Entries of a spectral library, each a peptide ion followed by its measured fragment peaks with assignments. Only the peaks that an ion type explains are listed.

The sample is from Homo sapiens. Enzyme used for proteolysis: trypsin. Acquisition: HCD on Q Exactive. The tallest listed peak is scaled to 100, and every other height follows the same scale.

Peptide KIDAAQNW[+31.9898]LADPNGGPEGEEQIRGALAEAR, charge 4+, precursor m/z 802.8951
175.119 (7) y1
212.103 (11) internal PN
246.156 (18) y2
269.124 (5) internal PNG
327.129 (9) internal DPN
333.118 (4) internal NW[+31.9898]
357.211 (4) b3
428.250 (4) b4
480.231 (16) b8++
499.286 (6) b5
542.612 (10) y15+++
542.815 (4) y10++
607.338 (6) y11++
627.345 (8) b6
650.991 (26) y19+++
700.366 (25) y13++
741.388 (6) b7
764.887 (6) y14++
813.413 (46) y15++
841.923 (27) y16++
870.435 (55) y17++
918.943 (8) y18-NH3++
927.456 (29) y18++
942.424 (4) b8-NH3
959.456 (20) b8
966.979 (8) y19-H2O++
967.471 (31) y19-NH3++
975.982 (100) y19++
1024.983 (5) y20-NH3++
1033.495 (12) y20++
1060.493 (5) y21-NH3++
1069.013 (10) y21++
1072.542 (7) b9
1143.577 (12) b10
1258.604 (41) b11
Estimated probability: 0.90